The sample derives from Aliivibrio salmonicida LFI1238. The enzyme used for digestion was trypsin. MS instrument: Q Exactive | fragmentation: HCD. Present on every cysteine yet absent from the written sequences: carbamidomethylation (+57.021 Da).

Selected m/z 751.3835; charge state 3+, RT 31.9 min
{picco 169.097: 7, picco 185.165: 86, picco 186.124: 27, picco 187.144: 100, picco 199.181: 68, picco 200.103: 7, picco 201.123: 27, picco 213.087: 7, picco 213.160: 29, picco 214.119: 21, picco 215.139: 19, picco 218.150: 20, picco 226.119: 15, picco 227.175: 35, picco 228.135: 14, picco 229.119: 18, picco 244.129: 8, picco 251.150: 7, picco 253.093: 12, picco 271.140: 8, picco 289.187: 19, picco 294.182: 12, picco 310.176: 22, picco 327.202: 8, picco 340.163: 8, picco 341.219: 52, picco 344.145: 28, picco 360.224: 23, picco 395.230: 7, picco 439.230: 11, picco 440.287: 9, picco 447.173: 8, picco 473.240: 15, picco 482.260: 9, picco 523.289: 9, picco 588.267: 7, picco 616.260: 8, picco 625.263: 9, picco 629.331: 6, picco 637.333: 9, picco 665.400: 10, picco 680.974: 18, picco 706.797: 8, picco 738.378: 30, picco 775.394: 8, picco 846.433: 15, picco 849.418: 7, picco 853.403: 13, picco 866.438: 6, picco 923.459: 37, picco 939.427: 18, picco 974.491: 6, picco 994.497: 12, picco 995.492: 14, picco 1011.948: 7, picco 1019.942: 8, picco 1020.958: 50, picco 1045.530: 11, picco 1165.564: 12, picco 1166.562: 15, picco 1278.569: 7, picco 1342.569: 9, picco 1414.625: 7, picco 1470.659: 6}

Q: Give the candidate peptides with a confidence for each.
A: IINVGSVVGTM[+15.9949]GNAGQTNYAAAK
Posterior probability: 0.99

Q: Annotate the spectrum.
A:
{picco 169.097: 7 ?, picco 185.165: 86 ?, picco 186.124: 27 ?, picco 187.144: 100 ?, picco 199.181: 68 a2, picco 200.103: 7 ?, picco 201.123: 27 y2-NH3, picco 213.087: 7 ?, picco 213.160: 29 ?, picco 214.119: 21 internal-AAA, picco 215.139: 19 ?, picco 218.150: 20 y2, picco 226.119: 15 internal-VGS-H2O, picco 227.175: 35 b2, picco 228.135: 14 ?, picco 229.119: 18 ?, picco 244.129: 8 internal-VGS, picco 251.150: 7 ?, picco 253.093: 12 ?, picco 271.140: 8 internal-NVG, picco 289.187: 19 y3, picco 294.182: 12 ?, picco 310.176: 22 ?, picco 327.202: 8 internal-INV, picco 340.163: 8 ?, picco 341.219: 52 b3, picco 344.145: 28 ?, picco 360.224: 23 y4, picco 395.230: 7 ?, picco 439.230: 11 ?, picco 440.287: 9 b4, picco 447.173: 8 ?, picco 473.240: 15 ?, picco 482.260: 9 ?, picco 523.289: 9 y5, picco 588.267: 7 ?, picco 616.260: 8 ?, picco 625.263: 9 ?, picco 629.331: 6 ?, picco 637.333: 9 y6, picco 665.400: 10 b7-H2O, picco 680.974: 18 ?, picco 706.797: 8 ?, picco 738.378: 30 y7, picco 775.394: 8 ?, picco 846.433: 15 ?, picco 849.418: 7 y8-NH3, picco 853.403: 13 ?, picco 866.438: 6 y8, picco 923.459: 37 y9, picco 939.427: 18 ?, picco 974.491: 6 ?, picco 994.497: 12 y10, picco 995.492: 14 y10 isotope, picco 1011.948: 7 ?, picco 1019.942: 8 ?, picco 1020.958: 50 ?, picco 1045.530: 11 ?, picco 1165.564: 12 y12, picco 1166.562: 15 y12 isotope, picco 1278.569: 7 ?, picco 1342.569: 9 ?, picco 1414.625: 7 ?, picco 1470.659: 6 y15}

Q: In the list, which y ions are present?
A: y2, y3, y4, y5, y6, y7, y8, y9, y10, y12 and y15.

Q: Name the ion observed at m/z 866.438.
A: m/z 866.438 is identified as y8, representing the last 8 residues (QTNYAAAK), charge 1+.

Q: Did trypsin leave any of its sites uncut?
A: Missed cleavages: none.